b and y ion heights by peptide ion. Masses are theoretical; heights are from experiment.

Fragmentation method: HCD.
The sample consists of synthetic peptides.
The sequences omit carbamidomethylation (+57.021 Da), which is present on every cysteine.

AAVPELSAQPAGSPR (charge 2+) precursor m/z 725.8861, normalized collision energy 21
<pre>
{242.150, 40} "b3"
{272.172, 10} "y2"
{581.329, 30} "b6"
{584.315, 100} "y6"
{605.315, 999} "y12²⁺"
{654.849, 80} "y13²⁺"
{668.361, 10} "b7"
{712.374, 30} "y7"
{739.398, 10} "b8"
{783.411, 30} "y8"
{867.457, 40} "b9"
{870.443, 60} "y9"
{983.527, 20} "y10"
{1209.622, 110} "y12"
</pre>

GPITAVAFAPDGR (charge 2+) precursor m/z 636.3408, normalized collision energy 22
<pre>
{155.081, 140} "b2"
{232.140, 130} "y2"
{268.166, 190} "b3"
{347.167, 10} "y3"
{369.213, 180} "b4"
{440.250, 340} "b5"
{444.220, 549} "y4"
{502.762, 30} "y10²⁺"
{515.257, 519} "y5"
{539.319, 440} "b6"
{607.830, 20} "y12²⁺"
{610.356, 410} "b7"
{662.326, 839} "y6"
{733.363, 999} "y7"
{757.424, 210} "b8"
{828.461, 250} "b9"
{832.431, 669} "y8"
{903.468, 280} "y9"
{1004.516, 320} "y10"
{1040.541, 20} "b11"
{1117.600, 40} "y11"
</pre>

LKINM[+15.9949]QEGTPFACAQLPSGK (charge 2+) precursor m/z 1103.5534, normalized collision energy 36
<pre>
{147.113, 40} "y1"
{204.134, 230} "y2"
{242.186, 100} "b2"
{291.166, 210} "y3"
{355.270, 60} "b3"
{388.219, 999} "y4"
{469.313, 30} "b4"
{501.303, 160} "y5"
{629.362, 50} "y6"
{700.399, 60} "y7"
{744.407, 20} "b6"
{789.376, 40} "b14²⁺"
{860.429, 40} "y8"
{873.450, 30} "b7"
{931.467, 30} "y9"
{1031.519, 120} "b9"
{1175.588, 120} "y11"
{1275.640, 20} "b11"
{1276.635, 20} "y12"
{1333.657, 20} "y13"
{1346.677, 20} "b12"
</pre>

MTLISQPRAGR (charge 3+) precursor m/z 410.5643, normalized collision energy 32
<pre>
{175.119, 110} "y1"
{232.140, 30} "y2"
{233.095, 80} "b2"
{278.669, 50} "y5²⁺"
{303.178, 30} "y3"
{342.699, 30} "y6²⁺"
{442.757, 639} "y8²⁺"
{499.299, 999} "y9²⁺"
{549.823, 759} "y10²⁺"
{556.331, 70} "y5"
{684.390, 10} "y6"
{771.422, 60} "y7"
{884.506, 20} "y8"
</pre>

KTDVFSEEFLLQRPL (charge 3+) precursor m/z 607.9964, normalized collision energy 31
<pre>
{132.102, 50} "y1"
{229.155, 240} "y2"
{257.161, 20} "y4²⁺"
{313.703, 120} "y5²⁺"
{345.177, 20} "b3"
{370.245, 30} "y6²⁺"
{385.256, 250} "y3"
{443.779, 10} "y7²⁺"
{444.245, 80} "b4"
{468.719, 40} "b8²⁺"
{513.314, 979} "y4"
{591.314, 100} "b5"
{626.398, 999} "y5"
{678.346, 40} "b6"
{739.482, 380} "y6"
{797.417, 100} "b13²⁺"
{807.388, 130} "b7"
{886.551, 140} "y7"
{936.431, 430} "b8"
{1015.594, 30} "y8"
{1083.499, 320} "b9"
{1196.583, 130} "b10"
{1309.667, 20} "b11"
</pre>

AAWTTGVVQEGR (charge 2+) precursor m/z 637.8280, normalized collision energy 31
<pre>
{143.081, 100} "b2"
{175.119, 60} "y1"
{232.140, 150} "y2"
{329.161, 170} "b3"
{361.183, 120} "y3"
{423.227, 20} "y8²⁺"
{430.208, 130} "b4"
{489.242, 250} "y4"
{531.256, 20} "b5"
{566.791, 40} "y10²⁺"
{588.310, 529} "y5"
{687.378, 220} "y6"
{744.400, 939} "y7"
{845.448, 999} "y8"
{946.495, 849} "y9"
{1132.575, 90} "y10"
</pre>

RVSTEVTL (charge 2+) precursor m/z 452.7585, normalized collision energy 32
<pre>
{132.102, 210} "y1"
{233.150, 330} "y2"
{387.211, 80} "b7²⁺"
{444.257, 70} "b4"
{573.299, 999} "b5"
{672.367, 490} "b6"
{773.415, 160} "b7"
</pre>

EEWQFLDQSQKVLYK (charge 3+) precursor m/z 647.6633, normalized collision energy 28
<pre>
{147.113, 100} "y1"
{259.092, 130} "b2"
{310.176, 120} "y2"
{423.260, 80} "y3"
{433.261, 20} "y7²⁺"
{445.172, 30} "b3"
{497.290, 90} "y8²⁺"
{522.329, 40} "y4"
{554.803, 290} "y9²⁺"
{573.230, 10} "b4"
{611.346, 410} "y10²⁺"
{650.424, 30} "y5"
{684.880, 999} "y11²⁺"
{748.909, 330} "y12²⁺"
{778.482, 20} "y6"
{841.949, 320} "y13²⁺"
{865.514, 60} "y7"
{906.470, 20} "y14²⁺"
{993.573, 30} "y8"
{1108.600, 60} "y9"
{1221.684, 20} "y10"
{1368.752, 20} "y11"
</pre>

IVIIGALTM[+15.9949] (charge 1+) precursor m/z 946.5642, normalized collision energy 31
<pre>
{166.053, 228} "y1"
{213.160, 708} "b2"
{267.101, 999} "y2"
{326.244, 860} "b3"
{380.185, 367} "y3"
{439.328, 126} "b4"
{451.222, 126} "y4"
{496.349, 177} "b5"
{508.244, 228} "y5"
{567.386, 923} "b6"
{621.328, 266} "y6"
{680.471, 89} "b7"
{734.412, 63} "y7"
</pre>

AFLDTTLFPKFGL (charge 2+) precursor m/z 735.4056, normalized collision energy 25
<pre>
{132.102, 30} "y1"
{189.123, 60} "y2"
{219.113, 639} "b2"
{332.197, 210} "b3"
{336.192, 60} "y3"
{447.224, 120} "b4"
{464.287, 100} "y4"
{548.271, 90} "b5"
{561.340, 999} "y5"
{569.811, 20} "y10²⁺"
{626.353, 60} "y11²⁺"
{649.319, 100} "b6"
{669.858, 40} "b12²⁺"
{708.408, 689} "y6"
{762.403, 90} "b7"
{821.492, 240} "y7"
{909.472, 70} "b8"
{922.540, 230} "y8"
{1023.587, 140} "y9"
{1138.614, 270} "y10"
{1251.698, 140} "y11"
{1281.688, 20} "b11"
</pre>

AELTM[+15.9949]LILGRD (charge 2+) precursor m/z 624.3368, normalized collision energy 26
<pre>
{201.087, 270} "b2"
{290.146, 110} "y2"
{314.171, 639} "b3"
{347.167, 999} "y3"
{415.219, 80} "b4"
{417.231, 30} "y7²⁺"
{460.251, 609} "y4"
{467.755, 180} "y8²⁺"
{524.297, 120} "y9²⁺"
{557.818, 260} "b10²⁺"
{562.254, 70} "b5"
{573.336, 440} "y5"
{675.338, 290} "b6"
{686.420, 190} "y6"
{788.422, 170} "b7"
{833.455, 180} "y7"
{901.506, 130} "b8"
{934.503, 639} "y8"
{1047.587, 90} "y9"
</pre>

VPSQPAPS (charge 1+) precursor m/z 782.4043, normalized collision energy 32
<pre>
{197.128, 170} "b2"
{203.103, 999} "y2"
{274.140, 80} "y3"
{284.160, 70} "b3"
{371.193, 529} "y4"
{412.219, 639} "b4"
{499.251, 40} "y5"
{509.272, 120} "b5"
{580.309, 549} "b6"
{683.336, 120} "y7"
</pre>

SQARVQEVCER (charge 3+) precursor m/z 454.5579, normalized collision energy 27
<pre>
{175.119, 20} "y1"
{216.098, 100} "b2"
{304.162, 20} "y2"
{335.685, 10} "b6²⁺"
{400.206, 20} "b7²⁺"
{464.192, 130} "y3"
{538.269, 60} "y8²⁺"
{542.305, 20} "b5"
{563.261, 80} "y4"
{573.788, 999} "y9²⁺"
{637.817, 70} "y10²⁺"
{670.363, 20} "b6"
{692.303, 70} "y5"
{799.406, 30} "b7"
{820.362, 10} "y6"
</pre>

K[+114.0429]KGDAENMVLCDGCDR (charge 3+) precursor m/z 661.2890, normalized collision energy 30
<pre>
{175.119, 100} "y1"
{290.146, 20} "y2"
{307.666, 10} "b5²⁺"
{371.240, 30} "b2"
{372.188, 30} "b6²⁺"
{391.631, 110} "y6²⁺"
{429.209, 300} "b7²⁺"
{448.173, 60} "y7²⁺"
{450.177, 20} "y3"
{494.729, 290} "b8²⁺"
{507.198, 290} "y4"
{543.289, 30} "b4"
{544.264, 110} "b9²⁺"
{600.806, 20} "b10²⁺"
{614.326, 50} "b5"
{622.225, 280} "y5"
{743.368, 150} "b6"
{782.256, 719} "y6"
{857.411, 350} "b7"
{895.340, 999} "y7"
{988.452, 270} "b8"
{994.408, 240} "y8"
{1087.520, 130} "b9"
{1125.449, 20} "y9"
{1200.604, 30} "b10"
</pre>